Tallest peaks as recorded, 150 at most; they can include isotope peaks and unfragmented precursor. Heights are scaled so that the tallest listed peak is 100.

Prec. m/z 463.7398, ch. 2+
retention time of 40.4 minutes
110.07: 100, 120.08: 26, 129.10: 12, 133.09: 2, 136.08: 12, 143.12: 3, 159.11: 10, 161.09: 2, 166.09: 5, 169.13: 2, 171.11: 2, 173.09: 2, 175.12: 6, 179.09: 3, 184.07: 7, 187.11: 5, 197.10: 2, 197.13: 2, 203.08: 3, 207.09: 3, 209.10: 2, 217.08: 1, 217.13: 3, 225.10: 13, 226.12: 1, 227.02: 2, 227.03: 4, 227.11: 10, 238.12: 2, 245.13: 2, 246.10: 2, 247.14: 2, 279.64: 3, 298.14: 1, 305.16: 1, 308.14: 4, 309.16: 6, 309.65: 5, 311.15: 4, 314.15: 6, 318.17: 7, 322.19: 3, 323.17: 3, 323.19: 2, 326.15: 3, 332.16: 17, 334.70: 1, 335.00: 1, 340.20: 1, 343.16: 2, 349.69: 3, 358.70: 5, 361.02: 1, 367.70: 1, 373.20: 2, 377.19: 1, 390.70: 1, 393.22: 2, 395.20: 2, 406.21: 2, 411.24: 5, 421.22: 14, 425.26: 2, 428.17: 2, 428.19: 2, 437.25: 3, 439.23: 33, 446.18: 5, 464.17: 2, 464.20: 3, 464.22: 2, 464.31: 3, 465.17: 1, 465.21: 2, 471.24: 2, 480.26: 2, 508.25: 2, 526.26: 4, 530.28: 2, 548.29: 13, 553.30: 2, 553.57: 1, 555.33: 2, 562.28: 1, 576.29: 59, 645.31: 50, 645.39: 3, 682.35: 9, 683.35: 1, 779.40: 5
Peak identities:
* 110.07 = H immonium
* 120.08 = F immonium
* 209.10 = y2-H2O
* 217.13 = a2
* 227.11 = y2
* 245.13 = b2
* 314.15 = b3-H2O
* 322.19 = y3-H2O
* 332.16 = b3
* 340.20 = y3
* 343.16 = int PSGT
* 437.25 = y4
* 553.30 = int PSGTPL
* 682.35 = y7
* 683.35 = y7 iso1
* 779.40 = y8
Candidates: {"FPSGTPLHA": "90%"}
Mods: none
Monoisotopic mass: 925.4658 Da
Error: -0.8 ppm
Share of listed intensity explained: 33%
Bonds covered: 6 of 8
Taxon: Homo sapiens
Observed mass: 925.465 Da
Order taken from the database: G4-T5, H8-A9

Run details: Organism of origin: Homo sapiens. No protease step here; the peptides were measured undigested. Instrument | orbitrap.